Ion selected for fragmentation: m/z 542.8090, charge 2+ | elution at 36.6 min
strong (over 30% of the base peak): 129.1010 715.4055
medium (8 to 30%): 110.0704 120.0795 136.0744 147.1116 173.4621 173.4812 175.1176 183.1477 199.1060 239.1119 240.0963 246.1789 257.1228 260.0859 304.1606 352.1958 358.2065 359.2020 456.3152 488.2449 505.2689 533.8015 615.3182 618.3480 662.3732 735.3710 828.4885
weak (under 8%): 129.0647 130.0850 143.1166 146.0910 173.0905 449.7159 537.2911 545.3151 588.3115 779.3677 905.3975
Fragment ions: 175.1176 y1, 505.2689 y4, 618.3480 y5, 715.4055 y6, 358.2065 y6 2+, 828.4885 y7, 257.1228 b2, 488.2449 y4-NH3, 239.1119 b2-H2O, 240.0963 b2-NH3, 352.1958 b3-H2O, 533.8015 precursor-H2O 2+
Potential peptides:
1. QQIPITTQR | very strong
Precursor error: -0.2 ppm
Share of listed intensity explained: 46%
Bond coverage: 5 of 8
Protein match: omega-amidase (ROHU_011682, A0A498LLS5)
Position in protein: 257-265
Organism: Labeo rohita
Order taken from the database: T6-Q8

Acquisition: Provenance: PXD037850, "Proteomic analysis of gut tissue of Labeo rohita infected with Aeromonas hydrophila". Derived from Labeo rohita. Proteins were digested with trypsin. Setup: Orbitrap Fusion, HCD.